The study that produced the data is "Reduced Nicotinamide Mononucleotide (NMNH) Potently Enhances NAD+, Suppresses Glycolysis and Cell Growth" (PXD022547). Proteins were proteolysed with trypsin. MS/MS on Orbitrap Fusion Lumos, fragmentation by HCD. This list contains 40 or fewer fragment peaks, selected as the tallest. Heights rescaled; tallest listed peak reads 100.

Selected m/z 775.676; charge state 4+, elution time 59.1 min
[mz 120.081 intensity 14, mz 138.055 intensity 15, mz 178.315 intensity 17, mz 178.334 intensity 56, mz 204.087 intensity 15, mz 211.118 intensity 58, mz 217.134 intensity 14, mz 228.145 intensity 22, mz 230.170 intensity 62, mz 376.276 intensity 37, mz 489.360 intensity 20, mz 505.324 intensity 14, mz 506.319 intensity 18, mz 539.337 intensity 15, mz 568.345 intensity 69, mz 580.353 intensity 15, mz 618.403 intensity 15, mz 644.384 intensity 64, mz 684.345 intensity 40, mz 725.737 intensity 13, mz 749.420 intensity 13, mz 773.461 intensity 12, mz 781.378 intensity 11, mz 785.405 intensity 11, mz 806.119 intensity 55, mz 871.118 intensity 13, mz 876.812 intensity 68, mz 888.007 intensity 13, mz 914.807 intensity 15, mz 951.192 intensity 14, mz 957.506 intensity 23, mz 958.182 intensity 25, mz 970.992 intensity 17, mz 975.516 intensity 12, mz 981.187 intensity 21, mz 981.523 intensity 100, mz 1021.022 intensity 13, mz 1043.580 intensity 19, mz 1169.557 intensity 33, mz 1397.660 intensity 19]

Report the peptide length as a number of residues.
Its length is 24 residues.

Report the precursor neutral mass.
3098.675 Da [(m/z − 1.00728) × 4].

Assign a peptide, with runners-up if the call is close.
ARPFPDGLAEDIDK(+229.16)GEVSARQELK(+229.16), probability 0.99

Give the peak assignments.
120.081 -> immonium F | 211.118 -> b2-NH3 | 228.145 -> b2 | 230.170 -> cleaved tag | 376.276 -> y1 | 489.360 -> y2 | 568.345 -> y11+++ | 580.353 -> y8++ | 618.403 -> y3 | 644.384 -> y13+++ | 684.345 -> b6 | 725.737 -> y15+++ | 749.420 -> y16+++ | 785.405 -> b20+++ | 806.119 -> y18+++ | 871.118 -> b22+++ | 876.812 -> y20+++ | 958.182 -> y22+++ | 970.992 -> b16++ | 1169.557 -> b11 | 1397.660 -> b13

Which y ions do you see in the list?
y1, y2, y3, y8, y11, y13, y15, y16, y18, y20 and y22.

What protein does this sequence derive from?
Elongation factor 2 (EEF2, P13639), residues 606 to 629.

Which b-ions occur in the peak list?
b2, b6, b11, b13, b16, b20 and b22.